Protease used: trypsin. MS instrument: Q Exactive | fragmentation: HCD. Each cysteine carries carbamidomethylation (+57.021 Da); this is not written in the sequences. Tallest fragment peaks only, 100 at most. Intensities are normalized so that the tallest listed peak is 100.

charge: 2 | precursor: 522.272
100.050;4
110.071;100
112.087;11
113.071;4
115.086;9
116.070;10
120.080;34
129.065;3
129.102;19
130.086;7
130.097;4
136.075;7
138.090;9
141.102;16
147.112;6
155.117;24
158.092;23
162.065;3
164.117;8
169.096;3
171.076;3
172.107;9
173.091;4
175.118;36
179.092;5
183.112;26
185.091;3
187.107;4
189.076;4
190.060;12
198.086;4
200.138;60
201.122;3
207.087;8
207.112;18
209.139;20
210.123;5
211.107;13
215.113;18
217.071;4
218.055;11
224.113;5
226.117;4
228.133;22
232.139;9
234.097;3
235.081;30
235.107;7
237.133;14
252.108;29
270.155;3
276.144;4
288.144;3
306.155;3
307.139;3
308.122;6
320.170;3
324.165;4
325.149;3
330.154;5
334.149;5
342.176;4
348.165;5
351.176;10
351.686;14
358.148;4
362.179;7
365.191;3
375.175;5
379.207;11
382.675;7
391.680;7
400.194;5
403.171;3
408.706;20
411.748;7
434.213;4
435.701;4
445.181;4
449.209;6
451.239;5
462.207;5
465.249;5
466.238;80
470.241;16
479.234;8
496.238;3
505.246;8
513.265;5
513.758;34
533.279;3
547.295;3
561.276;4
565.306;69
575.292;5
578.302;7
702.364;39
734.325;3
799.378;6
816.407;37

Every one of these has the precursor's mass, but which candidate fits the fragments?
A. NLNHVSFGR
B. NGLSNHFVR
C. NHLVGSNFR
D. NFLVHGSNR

A
The b and y ions that match come to 14 for A, 2 for B, 4 for C and 2 for D.

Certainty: secure, 99%
Peak annotations: 110.071: imm H, 466.238: y4, 565.306: y5, 200.138: a2, 702.364: y6, 816.407: y7, 175.118: y1, 120.080: imm F, 513.758: prec-17^2, 252.108: internal-NH, 158.092: y1-17, 228.133: b2, 209.139: internal-HV-28, 408.706: y7^2, 207.112: internal-SF-28, 215.113: y2-17, 237.133: internal-HV, 351.686: y6^2, 211.107: b2-17, 112.087: imm R-17, 379.207: y3, 351.176: internal-NHV, 232.139: y2, 479.234: b4, 362.179: y3-17, 235.107: internal-SF, 578.302: b5, 449.209: y4-17, 799.378: y7-17, 465.249: y8^2, 451.239: a4, 224.113: internal-NH-28, 513.265: prec-18^2, 462.207: b4-17, 210.123: b2-18, 400.194: y7-17^2, 342.176: b3, 561.276: b5-17, 187.107: internal-VS, 324.165: b3-18, 325.149: b3-17, 169.096: internal-VS-18, 365.191: internal-LNH, 547.295: y5-18